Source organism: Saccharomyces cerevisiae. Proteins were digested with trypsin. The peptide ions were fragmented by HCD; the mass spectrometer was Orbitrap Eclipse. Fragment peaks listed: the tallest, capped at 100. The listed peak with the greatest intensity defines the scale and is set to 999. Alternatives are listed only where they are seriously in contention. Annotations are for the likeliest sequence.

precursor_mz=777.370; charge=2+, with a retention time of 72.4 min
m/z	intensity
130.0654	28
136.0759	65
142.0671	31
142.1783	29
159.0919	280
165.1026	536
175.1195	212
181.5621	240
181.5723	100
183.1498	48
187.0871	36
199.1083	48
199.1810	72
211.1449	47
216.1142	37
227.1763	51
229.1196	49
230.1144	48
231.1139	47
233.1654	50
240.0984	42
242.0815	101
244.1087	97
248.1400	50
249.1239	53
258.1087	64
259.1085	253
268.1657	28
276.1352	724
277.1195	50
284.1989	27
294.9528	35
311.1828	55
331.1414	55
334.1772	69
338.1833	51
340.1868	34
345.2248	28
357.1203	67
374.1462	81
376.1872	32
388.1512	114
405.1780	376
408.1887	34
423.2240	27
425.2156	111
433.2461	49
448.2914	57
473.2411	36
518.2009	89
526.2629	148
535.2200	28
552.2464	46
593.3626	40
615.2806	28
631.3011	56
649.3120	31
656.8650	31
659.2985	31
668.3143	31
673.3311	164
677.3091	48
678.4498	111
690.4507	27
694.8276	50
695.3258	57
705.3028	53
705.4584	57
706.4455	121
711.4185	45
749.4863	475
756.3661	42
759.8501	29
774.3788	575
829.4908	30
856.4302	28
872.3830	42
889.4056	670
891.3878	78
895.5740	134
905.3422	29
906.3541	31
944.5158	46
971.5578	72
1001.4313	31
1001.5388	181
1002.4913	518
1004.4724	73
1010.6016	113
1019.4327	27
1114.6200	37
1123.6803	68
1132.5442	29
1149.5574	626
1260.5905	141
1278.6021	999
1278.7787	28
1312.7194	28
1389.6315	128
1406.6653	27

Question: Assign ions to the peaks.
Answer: y1 (175.1195), y2 (338.1833), y3 (425.2156), y4 (526.2629), y5 (673.3311), y6 (774.3788), y7 (889.4056), y8 (1002.4913), y9 (1149.5574), y10 (1278.6021), y11 (1406.6653), b2 (276.1352), b3 (405.1780), b4 (552.2464), y3-NH3 (408.1887), y6-H2O (756.3661), y7-NH3 (872.3830), y10-H2O (1260.5905), y11-NH3 (1389.6315), y11-H2O++ (694.8276), y11-NH3++ (695.3258), b2-NH3 (259.1085), b3-NH3 (388.1512), b4-NH3 (535.2200), a2 (248.1400), int(LD) (229.1196), int(QE-CO) (230.1144), int(TF-H2O) (231.1139), int(QE-H2O) (240.0984), int(TF) (249.1239), int(QE) (258.1087), int(EF) (277.1195), int(FLD) (376.1872), imm Y (136.0759)

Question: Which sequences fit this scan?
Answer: FQEFLDTFTSYR (0.99)

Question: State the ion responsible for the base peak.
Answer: The signal at m/z 1278.6021 corresponds to y10, namely the last 10 residues (EFLDTFTSYR), charge 1+.